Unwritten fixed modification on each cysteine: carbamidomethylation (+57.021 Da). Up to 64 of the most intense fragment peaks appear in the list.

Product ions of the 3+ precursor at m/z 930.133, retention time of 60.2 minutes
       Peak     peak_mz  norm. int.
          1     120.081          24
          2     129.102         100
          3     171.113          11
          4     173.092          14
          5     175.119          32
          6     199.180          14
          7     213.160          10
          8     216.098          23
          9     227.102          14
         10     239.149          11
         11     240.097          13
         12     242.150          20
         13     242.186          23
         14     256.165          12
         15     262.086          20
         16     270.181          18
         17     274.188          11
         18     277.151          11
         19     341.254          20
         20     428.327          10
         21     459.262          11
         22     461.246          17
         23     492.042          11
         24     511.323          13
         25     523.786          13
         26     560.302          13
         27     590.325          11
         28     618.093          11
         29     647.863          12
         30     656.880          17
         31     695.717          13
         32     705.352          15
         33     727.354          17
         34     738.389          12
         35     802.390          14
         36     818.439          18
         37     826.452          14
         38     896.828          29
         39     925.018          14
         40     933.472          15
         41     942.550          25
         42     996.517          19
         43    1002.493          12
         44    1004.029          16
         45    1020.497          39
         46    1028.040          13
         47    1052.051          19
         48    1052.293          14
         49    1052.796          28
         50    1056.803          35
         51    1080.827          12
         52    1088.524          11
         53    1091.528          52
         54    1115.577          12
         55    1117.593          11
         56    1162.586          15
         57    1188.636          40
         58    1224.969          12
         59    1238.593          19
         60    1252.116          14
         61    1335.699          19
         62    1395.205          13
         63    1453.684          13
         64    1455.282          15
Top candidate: TALAQYRELAAFSQFASDLDDATRK
How sure: 99%
Mods: none | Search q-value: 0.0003 | Species: Escherichia coli | Precursor neutral mass: 2787.377 Da | Order not shown by the fragments: T1-A2, A4-E8, S13-Q14, S17-D18, D21-K25
Assignments:
* 120.081 = F immonium
* 129.102 = y1-H2O
* 173.092 = b2
* 256.165 = int. ALA
* 523.786 = b9^2+
* 590.325 = y5
* 705.352 = y6
* 727.354 = y13^2+
* 818.439 = y7
* 933.472 = b8
* 1002.493 = y9-H2O
* 1020.497 = y9
* 1091.528 = y10
* 1117.593 = b10
* 1188.636 = b11
* 1238.593 = y11
* 1252.116 = y22^2+
* 1335.699 = b12
* 1453.684 = y13

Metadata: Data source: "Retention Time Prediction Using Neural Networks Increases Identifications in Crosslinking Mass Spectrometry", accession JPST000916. The sample is from Escherichia coli. Experimental condition: material: Fanconi anaemia monoubiquitin ligase complex; extract: SCX fractionation; fraction: SCX 25 to 28. Enzyme: trypsin. Source instrument: Q Exactive.